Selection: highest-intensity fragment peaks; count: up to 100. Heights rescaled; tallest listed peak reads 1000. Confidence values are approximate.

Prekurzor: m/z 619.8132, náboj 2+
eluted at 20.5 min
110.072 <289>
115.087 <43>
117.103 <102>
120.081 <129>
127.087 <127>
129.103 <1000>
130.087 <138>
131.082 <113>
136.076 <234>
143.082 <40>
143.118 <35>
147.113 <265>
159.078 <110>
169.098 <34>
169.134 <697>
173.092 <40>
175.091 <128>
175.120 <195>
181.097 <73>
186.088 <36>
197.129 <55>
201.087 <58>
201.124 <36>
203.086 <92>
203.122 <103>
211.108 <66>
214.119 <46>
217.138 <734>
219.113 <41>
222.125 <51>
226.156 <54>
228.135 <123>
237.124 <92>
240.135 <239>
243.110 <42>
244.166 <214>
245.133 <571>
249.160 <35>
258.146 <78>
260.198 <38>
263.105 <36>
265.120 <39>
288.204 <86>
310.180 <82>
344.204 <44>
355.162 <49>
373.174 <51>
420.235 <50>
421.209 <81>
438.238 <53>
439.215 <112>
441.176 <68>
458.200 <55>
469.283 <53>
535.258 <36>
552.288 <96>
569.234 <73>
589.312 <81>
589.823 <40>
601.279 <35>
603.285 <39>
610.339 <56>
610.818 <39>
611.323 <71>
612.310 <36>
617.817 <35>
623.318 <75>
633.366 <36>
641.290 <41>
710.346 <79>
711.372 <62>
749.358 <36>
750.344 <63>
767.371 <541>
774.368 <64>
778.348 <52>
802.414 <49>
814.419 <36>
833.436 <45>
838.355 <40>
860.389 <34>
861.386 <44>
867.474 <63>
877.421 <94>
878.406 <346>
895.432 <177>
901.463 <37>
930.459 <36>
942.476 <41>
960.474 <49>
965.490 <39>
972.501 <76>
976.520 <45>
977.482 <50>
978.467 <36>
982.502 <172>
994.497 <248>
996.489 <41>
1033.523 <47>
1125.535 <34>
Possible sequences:
  LMVQGSANQYK: very strong
Chemical formula: C53H87N15O17S; Precursor mass error: -0.5 ppm; Explained intensity: 47%; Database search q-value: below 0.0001; Order taken from the database: none
Peak annotations: 129.103 = y1-H2O, 130.087 = y1-NH3, 136.076 = immonium Y, 147.113 = y1, 217.138 = a2, 245.133 = b2, 310.180 = y2, 344.204 = b3, 421.209 = y3-NH3, 438.238 = y3, 439.215 = y8-H2O 2+, 535.258 = y4-NH3, 552.288 = y4, 610.818 = parent-H2O 2+, 623.318 = y5, 710.346 = y6, 749.358 = y7-H2O, 750.344 = y7-NH3, 767.371 = y7, 877.421 = y8-H2O, 878.406 = y8-NH3, 895.432 = y8, 977.482 = y9-NH3, 994.497 = y9, 1125.535 = y10

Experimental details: Digestion enzyme: trypsin. The method of fragmentation was HCD.